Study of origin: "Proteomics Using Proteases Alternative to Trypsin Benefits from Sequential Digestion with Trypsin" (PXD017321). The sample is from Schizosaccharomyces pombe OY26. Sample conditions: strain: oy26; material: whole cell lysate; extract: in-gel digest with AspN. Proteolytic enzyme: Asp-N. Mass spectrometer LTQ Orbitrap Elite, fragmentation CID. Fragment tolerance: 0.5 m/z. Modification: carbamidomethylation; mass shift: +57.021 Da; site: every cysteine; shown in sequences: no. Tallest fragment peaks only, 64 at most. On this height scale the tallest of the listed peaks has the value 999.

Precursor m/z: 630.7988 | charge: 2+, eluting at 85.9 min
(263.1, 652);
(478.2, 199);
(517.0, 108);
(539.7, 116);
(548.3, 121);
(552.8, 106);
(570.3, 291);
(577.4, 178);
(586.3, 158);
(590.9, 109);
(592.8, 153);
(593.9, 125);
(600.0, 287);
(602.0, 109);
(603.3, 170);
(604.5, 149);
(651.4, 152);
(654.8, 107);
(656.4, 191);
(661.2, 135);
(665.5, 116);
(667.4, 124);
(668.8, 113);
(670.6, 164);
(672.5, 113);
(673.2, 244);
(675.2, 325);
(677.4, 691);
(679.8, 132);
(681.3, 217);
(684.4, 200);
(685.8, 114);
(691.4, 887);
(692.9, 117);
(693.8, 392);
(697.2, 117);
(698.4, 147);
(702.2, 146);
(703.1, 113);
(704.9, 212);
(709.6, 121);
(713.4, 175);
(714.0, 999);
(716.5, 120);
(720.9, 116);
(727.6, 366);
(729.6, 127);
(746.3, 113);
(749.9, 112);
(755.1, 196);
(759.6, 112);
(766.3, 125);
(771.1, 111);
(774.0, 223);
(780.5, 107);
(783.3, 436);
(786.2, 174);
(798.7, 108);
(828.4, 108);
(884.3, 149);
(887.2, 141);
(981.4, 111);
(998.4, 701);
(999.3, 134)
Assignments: {"263.1": "y2+ +PF", "478.2": "y4+ +TN", "577.4": "y5+ +V", "691.4": "y6+ +N", "570.3": "b4+", "684.4": "b5+ +N", "783.3": "b6+ +V", "884.3": "b7+ +T", "998.4": "b8+ +N", "667.4": "b5-NH3+", "766.3": "b6-NH3+", "981.4": "b8-NH3+", "999.3": "b8+ M+1"}
Peptide call: DKYYNVTNPF
Confidence: secure, 99%
Modifications: none | Calculated monoisotopic mass: 1259.5823 Da | Matched intensity: 31% | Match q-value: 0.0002 | Measured neutral mass: 1259.583 Da